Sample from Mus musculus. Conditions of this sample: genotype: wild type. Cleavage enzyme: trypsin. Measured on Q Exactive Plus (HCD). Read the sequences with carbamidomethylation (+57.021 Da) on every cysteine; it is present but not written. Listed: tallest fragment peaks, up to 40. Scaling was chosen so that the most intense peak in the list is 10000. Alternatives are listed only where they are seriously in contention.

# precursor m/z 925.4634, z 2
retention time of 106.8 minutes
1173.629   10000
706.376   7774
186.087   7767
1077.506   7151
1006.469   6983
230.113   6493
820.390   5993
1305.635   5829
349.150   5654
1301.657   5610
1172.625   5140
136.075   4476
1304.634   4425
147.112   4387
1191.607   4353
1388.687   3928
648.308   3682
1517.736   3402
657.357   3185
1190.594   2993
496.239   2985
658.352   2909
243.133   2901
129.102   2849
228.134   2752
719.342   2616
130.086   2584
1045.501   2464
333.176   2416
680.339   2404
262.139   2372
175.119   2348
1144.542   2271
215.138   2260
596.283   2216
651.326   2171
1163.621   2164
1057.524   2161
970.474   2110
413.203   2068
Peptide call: GQYISPFHDVPIYADK
Probability: 99%
Mods: none; Precursor mass error: +4.1 ppm; Backbone bonds with an ion: 10 of 15; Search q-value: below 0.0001; Measured neutral mass: 1848.912 Da
Marked peaks: 706.376 = y6+ | 186.087 = b2+ | 349.150 = b3+ | 1301.657 = y11+ | 136.075 = immonium Y | 147.112 = y1+ | 1388.687 = y12+ | 1517.736 = b13+ | 496.239 = y4+ | 129.102 = y1-H2O+ | 130.086 = y1-NH3+ | 333.176 = y3+ | 262.139 = y2+ | 1144.542 = b10+ | 596.283 = internal PFHDV | 651.326 = y11++ | 1057.524 = y9+